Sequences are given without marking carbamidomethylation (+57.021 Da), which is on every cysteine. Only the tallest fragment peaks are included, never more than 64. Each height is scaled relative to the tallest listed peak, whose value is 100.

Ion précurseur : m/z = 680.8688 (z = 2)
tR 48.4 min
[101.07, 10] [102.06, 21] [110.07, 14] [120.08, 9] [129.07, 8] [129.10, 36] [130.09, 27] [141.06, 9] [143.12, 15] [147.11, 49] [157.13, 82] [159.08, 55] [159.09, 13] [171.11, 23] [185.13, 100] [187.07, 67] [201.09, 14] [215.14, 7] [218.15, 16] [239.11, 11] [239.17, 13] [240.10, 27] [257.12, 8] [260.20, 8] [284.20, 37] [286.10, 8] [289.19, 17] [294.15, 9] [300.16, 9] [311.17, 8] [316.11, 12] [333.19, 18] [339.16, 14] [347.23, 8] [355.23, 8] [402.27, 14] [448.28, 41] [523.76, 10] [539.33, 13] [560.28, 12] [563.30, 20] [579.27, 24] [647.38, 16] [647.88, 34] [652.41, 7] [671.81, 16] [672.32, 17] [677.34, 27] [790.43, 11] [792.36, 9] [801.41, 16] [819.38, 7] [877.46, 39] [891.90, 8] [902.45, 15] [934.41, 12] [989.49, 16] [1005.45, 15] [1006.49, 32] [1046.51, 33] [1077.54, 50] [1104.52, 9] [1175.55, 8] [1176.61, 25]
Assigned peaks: {"imm. E": 102.06, "y1-H2O": 129.10, "y1-NH3": 130.09, "internal VA-CO": 143.12, "y1": 147.11, "a2": 157.13, "internal VA": 171.11, "b2": 185.13, "internal AE": 201.09, "y2": 260.20, "b3": 284.20, "internal VAE": 300.16, "y3": 347.23, "b4": 355.23, "y4": 448.28, "y5": 563.30, "y6": 677.34, "y7": 790.43, "y8": 877.46, "y9-NH3": 989.49, "y10": 1077.54, "y11": 1176.61}
Candidate sequences:
- AIVAESLNN(deam)TSIK	98%
Molecular formula: C58H101N15O22
Matched intensity: 49%
Backbone bonds with an ion: 11 of 12
Source protein: Replication factor C subunit 1 (RFC1, P35251)
Protein's organism: Homo sapiens

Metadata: The sample under study is from Homo sapiens. Experimental condition: method: label-free. Digest: trypsin. Method used for fragmentation: HCD.